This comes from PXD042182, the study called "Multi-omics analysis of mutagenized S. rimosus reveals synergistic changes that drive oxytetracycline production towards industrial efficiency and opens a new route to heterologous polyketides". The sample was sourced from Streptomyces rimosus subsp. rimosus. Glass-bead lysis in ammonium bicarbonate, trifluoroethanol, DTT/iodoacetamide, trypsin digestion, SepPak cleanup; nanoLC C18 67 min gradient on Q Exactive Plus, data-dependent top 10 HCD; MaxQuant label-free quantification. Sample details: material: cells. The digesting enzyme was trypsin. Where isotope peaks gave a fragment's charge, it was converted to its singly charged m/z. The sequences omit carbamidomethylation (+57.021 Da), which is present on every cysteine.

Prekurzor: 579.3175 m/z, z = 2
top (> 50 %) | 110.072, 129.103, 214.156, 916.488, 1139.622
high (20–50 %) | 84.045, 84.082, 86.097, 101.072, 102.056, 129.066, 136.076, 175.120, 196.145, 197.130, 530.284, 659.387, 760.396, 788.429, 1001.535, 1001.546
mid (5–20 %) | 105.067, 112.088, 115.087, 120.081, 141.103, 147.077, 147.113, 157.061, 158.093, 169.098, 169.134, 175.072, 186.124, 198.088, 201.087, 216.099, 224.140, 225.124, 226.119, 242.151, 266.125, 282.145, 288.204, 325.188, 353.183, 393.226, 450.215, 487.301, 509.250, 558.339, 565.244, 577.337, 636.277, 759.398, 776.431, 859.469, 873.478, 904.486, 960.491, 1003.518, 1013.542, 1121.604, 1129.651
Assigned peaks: {"84.045": "immonium E-H2O", "86.097": "immonium L/I", "101.072": "a1", "102.056": "immonium E", "112.088": "immonium R-NH3", "158.093": "y1-NH3", "175.120": "y1", "214.156": "a2", "224.140": "b2-H2O", "225.124": "b2-NH3", "242.151": "b2", "282.145": "b3-NH3", "288.204": "y2", "353.183": "b4-NH3", "487.301": "y4", "558.339": "y5", "659.387": "y6", "788.429": "y7", "859.469": "y8", "916.488": "y9"}
Proposed peptide: QIGAETAAQLR
Est. probability: 99%
Cleavages seen: 8 of 10
Protein match: Phosphoribosylaminoimidazole-succinocarboxamide synthase (purC, A0ABY3Z2Z7)
Position in protein: 173-183
Neutral mass: 1156.620 Da